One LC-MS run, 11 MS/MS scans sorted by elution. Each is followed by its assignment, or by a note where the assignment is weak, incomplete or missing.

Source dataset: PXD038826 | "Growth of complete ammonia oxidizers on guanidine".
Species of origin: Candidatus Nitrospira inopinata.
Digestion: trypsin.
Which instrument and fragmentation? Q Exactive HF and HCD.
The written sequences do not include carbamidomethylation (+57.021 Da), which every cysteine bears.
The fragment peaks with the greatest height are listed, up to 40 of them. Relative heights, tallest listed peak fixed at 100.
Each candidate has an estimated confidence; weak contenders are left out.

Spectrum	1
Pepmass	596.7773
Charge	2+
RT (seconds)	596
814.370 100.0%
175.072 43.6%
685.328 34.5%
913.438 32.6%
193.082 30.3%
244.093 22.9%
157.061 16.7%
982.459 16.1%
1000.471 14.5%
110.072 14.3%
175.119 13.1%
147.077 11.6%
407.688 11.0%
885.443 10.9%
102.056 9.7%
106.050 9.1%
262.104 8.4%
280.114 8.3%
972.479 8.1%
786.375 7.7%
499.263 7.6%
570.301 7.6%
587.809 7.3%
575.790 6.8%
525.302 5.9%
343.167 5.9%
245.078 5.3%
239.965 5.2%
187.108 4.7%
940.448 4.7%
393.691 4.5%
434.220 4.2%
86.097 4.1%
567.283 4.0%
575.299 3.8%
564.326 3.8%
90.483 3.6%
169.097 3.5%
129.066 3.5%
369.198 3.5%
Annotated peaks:
106.05 y_1
193.08 y_2
280.11 y_3
499.26 b_5
570.30 b_6
685.33 b_7
343.17 b_7^2
814.37 b_8
407.69 b_8^2
913.44 b_9
1000.47 b_10
175.07 y_2-H2O
262.10 y_3-H2O
982.46 b_10-H2O
786.38 a_8
885.44 a_9
972.48 a_10
169.10 VS-H2O internal
187.11 VS internal
245.08 DE internal
102.06 imm E
Sequences that fit:
1. AARAEADEVSSS (near certain)
Molecular formula: C46H77N15O22; Bonds covered: 7 of 11; Taxon: Candidatus Nitrospira; Precursor neutral mass: 1191.540 Da

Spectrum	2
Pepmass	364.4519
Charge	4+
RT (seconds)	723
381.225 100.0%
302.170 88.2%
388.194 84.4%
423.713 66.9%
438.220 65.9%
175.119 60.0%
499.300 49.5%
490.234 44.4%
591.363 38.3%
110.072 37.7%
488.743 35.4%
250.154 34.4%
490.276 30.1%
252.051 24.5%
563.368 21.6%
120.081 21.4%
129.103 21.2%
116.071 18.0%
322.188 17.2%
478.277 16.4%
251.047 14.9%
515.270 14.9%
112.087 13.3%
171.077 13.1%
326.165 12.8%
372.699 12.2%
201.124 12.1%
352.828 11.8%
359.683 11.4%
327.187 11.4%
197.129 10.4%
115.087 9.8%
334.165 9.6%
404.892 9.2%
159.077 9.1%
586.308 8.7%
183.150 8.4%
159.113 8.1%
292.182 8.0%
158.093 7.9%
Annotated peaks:
175.12 y_1
302.17 y_5^2
359.68 y_6^2
388.19 y_7^2
423.71 y_8^2
404.89 y_11^3
158.09 y_1-NH3
515.27 y_4-NH3
586.31 y_5-NH3
381.23 b_3-H2O
478.28 b_4-H2O
591.36 b_5-H2O
159.08 AS internal
112.09 imm R-NH3
Sequences that fit:
1. EIRPLAGDASNRR (near certain)
Molecular formula: C59H103N23O20; Bonds covered: 6 of 12; Taxon: Candidatus Nitrospira; Precursor neutral mass: 1453.778 Da

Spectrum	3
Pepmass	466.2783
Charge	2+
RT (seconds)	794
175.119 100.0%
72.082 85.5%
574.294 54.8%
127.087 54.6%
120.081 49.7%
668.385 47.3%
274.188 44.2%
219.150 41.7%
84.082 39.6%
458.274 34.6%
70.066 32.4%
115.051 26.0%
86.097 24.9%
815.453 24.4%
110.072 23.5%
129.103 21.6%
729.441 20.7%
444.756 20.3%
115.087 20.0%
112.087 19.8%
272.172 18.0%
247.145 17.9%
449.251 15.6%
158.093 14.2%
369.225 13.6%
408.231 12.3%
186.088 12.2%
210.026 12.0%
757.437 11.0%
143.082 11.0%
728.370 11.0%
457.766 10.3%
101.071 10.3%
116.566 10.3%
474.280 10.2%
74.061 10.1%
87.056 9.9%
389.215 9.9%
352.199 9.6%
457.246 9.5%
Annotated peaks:
175.12 y_1
274.19 y_2
458.27 y_4
247.15 b_2
474.28 b_4
757.44 b_7
158.09 y_1-NH3
668.39 y_6-NH3
815.45 y_7-NH3
408.23 y_7-NH3^2
219.15 a_2
729.44 a_7
457.77 p-NH3^2
70.07 imm P
72.08 imm V
112.09 imm R-NH3
120.08 imm F
Sequences that fit:
1. VFARPSVR (likely)
Precursor neutral mass: 930.542 Da

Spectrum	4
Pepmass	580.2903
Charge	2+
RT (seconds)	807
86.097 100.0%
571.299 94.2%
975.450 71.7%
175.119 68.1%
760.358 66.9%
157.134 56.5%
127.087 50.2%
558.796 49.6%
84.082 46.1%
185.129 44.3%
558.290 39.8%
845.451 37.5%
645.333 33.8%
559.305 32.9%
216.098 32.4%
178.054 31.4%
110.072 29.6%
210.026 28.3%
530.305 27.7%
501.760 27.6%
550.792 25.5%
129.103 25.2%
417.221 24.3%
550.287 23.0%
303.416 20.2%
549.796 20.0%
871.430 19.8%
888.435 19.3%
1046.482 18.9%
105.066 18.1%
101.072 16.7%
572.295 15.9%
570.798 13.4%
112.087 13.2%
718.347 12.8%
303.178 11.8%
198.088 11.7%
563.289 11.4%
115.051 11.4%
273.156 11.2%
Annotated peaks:
175.12 y_1
303.18 y_2
417.22 y_3
530.31 y_4
645.33 y_5
760.36 y_6
975.45 y_8
1046.48 y_9
185.13 b_2
157.13 a_2
86.10 imm L/I
101.07 imm Q
112.09 imm R-NH3
Sequences that fit:
1. LASQDDLNQR (near certain)
Molecular formula: C46H78N16O19; Bonds covered: 8 of 9; Taxon: Candidatus Nitrospira; Precursor neutral mass: 1158.566 Da

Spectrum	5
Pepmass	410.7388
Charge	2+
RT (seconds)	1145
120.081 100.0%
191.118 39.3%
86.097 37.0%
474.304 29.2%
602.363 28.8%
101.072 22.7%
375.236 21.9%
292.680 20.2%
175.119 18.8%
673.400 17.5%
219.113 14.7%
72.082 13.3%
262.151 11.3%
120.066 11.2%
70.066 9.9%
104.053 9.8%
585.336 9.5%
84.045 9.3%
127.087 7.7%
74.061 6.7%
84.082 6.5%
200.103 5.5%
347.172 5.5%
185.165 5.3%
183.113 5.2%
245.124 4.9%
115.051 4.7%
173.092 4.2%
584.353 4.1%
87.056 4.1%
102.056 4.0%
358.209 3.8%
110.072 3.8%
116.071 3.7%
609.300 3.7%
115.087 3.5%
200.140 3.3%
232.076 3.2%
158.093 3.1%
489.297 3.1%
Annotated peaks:
175.12 y_1
262.15 y_2
602.36 y_5
673.40 y_6
219.11 b_2
158.09 y_1-NH3
245.12 y_2-NH3
584.35 y_5-H2O
585.34 y_5-NH3
292.68 y_5-H2O^2
191.12 a_2
86.10 imm L/I
87.06 imm N
120.08 imm F
Sequences that fit:
1. FAILNSR (long shot)
2. FAINLSR (long shot)
The order of two neighbouring residues is in doubt.
Precursor neutral mass: 819.463 Da

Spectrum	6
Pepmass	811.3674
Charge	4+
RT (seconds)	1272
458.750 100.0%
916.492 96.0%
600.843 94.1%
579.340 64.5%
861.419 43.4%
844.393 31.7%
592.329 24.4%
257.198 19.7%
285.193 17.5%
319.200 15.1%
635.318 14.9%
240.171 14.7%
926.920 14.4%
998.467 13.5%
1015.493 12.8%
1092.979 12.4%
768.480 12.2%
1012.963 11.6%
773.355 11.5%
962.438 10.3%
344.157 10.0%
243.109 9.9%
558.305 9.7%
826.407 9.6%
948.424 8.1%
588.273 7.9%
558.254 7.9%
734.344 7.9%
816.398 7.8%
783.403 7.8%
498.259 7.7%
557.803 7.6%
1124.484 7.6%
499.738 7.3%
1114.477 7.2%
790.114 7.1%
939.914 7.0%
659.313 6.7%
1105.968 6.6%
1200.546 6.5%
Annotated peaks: no assignments
Sequences that fit: no peptide assigned
Precursor neutral mass: 3241.440 Da

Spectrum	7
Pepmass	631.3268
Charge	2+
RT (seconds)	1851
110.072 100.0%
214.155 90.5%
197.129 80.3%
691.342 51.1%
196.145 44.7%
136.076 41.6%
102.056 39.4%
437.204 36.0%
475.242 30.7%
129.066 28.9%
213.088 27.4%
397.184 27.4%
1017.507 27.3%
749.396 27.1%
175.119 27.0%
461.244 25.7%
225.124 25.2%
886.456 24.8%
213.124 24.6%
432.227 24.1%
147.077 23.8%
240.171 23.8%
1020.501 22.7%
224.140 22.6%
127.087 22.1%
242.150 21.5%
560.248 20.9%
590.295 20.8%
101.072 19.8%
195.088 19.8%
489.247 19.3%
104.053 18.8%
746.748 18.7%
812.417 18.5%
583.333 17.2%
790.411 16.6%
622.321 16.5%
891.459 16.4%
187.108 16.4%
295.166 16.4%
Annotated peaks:
295.17 y_2
432.23 y_3
489.25 y_4
590.30 y_5
691.34 y_6
790.41 y_7
891.46 y_8
1020.50 y_9
242.15 b_2
224.14 b_2-H2O
225.12 b_2-NH3
812.42 b_8-H2O
475.24 b_9-H2O^2
101.07 a_1
214.16 a_2
622.32 p-H2O^2
195.09 GH internal
397.18 TTGH internal
102.06 imm E
110.07 imm H
136.08 imm Y
Sequences that fit:
1. QIETVTTGHYL (near certain)
Molecular formula: C56H88N14O19; Bonds covered: 8 of 10; Taxon: Candidatus Nitrospira; Precursor neutral mass: 1260.639 Da

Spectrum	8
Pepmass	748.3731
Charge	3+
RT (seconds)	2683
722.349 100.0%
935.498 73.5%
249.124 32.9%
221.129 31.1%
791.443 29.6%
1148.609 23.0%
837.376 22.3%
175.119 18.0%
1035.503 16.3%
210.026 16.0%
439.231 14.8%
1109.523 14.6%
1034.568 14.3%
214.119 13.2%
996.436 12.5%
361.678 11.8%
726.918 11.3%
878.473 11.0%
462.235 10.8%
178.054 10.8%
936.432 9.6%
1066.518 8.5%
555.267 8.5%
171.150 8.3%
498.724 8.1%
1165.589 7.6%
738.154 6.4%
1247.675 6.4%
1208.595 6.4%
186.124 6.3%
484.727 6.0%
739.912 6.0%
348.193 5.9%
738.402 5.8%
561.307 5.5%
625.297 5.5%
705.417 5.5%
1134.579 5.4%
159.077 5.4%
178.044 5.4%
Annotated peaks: no assignments
Sequences that fit: unknown
Precursor neutral mass: 2242.097 Da

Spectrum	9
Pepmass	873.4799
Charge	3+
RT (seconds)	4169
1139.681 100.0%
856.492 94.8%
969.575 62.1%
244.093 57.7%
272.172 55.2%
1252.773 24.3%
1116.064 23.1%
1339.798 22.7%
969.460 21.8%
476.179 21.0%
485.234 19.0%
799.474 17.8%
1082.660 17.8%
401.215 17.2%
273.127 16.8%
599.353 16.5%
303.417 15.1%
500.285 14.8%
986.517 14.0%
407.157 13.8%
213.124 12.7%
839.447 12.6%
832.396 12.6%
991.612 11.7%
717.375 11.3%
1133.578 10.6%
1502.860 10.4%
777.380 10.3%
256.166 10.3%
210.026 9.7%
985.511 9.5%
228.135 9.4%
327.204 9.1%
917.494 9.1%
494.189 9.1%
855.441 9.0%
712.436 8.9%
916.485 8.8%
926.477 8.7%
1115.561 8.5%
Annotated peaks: no assignments
Sequences that fit: not identified
Precursor neutral mass: 2617.418 Da

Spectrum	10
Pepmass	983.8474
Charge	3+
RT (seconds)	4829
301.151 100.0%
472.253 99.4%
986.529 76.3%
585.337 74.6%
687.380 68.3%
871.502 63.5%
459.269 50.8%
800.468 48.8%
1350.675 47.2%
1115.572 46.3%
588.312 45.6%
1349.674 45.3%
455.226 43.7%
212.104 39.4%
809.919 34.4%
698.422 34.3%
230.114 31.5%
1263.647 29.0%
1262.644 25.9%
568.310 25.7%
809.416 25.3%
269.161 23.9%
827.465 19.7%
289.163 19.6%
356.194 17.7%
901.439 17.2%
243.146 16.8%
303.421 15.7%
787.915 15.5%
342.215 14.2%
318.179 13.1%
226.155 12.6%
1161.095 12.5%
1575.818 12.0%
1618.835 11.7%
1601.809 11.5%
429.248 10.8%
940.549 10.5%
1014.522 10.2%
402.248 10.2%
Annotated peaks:
289.16 y_2
402.25 y_3
459.27 y_4
588.31 y_5
687.38 y_6
800.47 y_7
871.50 y_8
986.53 y_9
1115.57 y_10
1262.64 y_11
1349.67 y_12
787.92 y_14^2
1263.65 y_11 isotope
1350.68 y_12 isotope
Sequences that fit:
1. MSVAKIIEISSESPKSFEDAIVEGINR (very likely)
Molecular formula: C128H213N33O44S; Bonds covered: 12 of 26; Taxon: Candidatus Nitrospira; Precursor neutral mass: 2948.520 Da

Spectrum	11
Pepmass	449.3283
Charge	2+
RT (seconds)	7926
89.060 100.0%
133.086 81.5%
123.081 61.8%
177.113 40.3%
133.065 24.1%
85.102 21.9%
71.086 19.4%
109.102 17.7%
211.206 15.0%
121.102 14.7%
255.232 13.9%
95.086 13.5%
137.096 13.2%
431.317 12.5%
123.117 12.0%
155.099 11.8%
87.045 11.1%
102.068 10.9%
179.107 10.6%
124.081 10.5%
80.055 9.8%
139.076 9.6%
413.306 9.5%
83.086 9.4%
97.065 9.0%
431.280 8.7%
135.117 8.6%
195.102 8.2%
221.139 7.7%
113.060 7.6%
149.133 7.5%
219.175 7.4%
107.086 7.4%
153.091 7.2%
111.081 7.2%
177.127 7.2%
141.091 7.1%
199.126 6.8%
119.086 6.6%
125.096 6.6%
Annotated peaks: no assignments
Sequences that fit: none found
Precursor neutral mass: 896.642 Da